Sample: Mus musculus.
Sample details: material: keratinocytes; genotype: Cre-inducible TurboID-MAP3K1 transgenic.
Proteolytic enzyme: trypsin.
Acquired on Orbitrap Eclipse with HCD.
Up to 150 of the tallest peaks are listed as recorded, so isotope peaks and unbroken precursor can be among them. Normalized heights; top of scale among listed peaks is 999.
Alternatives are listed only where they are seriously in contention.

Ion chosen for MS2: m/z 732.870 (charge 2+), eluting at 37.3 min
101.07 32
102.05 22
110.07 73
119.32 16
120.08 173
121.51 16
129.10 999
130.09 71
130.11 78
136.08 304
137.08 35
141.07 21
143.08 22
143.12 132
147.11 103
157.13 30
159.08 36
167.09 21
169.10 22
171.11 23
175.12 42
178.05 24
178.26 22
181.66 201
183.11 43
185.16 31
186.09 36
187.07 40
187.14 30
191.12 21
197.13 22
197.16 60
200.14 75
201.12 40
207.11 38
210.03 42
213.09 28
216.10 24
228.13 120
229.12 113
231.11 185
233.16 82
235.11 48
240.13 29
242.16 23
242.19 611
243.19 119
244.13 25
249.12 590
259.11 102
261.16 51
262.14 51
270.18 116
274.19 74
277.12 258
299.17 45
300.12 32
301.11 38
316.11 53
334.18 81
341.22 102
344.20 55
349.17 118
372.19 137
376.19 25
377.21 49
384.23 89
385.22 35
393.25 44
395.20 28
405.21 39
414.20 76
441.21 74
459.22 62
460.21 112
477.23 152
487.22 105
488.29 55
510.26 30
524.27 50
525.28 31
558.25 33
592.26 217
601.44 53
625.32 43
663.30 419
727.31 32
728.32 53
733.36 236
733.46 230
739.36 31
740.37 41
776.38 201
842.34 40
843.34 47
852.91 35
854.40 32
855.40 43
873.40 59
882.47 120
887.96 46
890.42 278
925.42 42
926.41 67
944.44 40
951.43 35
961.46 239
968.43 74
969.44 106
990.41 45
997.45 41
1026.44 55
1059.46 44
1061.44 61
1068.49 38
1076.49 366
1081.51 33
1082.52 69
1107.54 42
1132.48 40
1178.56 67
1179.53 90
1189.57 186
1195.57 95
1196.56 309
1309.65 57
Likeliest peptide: (+57.02)-VINLNDNTFTEK (0.75)
Peak identities: {"147.11": "y1", "377.21": "y3", "524.27": "y4", "625.32": "y5", "739.36": "y6", "854.40": "y7", "968.43": "y8", "1081.51": "y9", "1195.57": "y10", "270.18": "b2", "384.23": "b3", "1189.57": "b10", "130.09": "y1-NH3", "129.10": "a1", "242.19": "a2", "341.22": "internal-INL", "102.05": "Imm-E", "120.08": "Imm-F", "130.11": "a1 M+1", "243.19": "a2 M+1", "525.28": "y4 M+1"}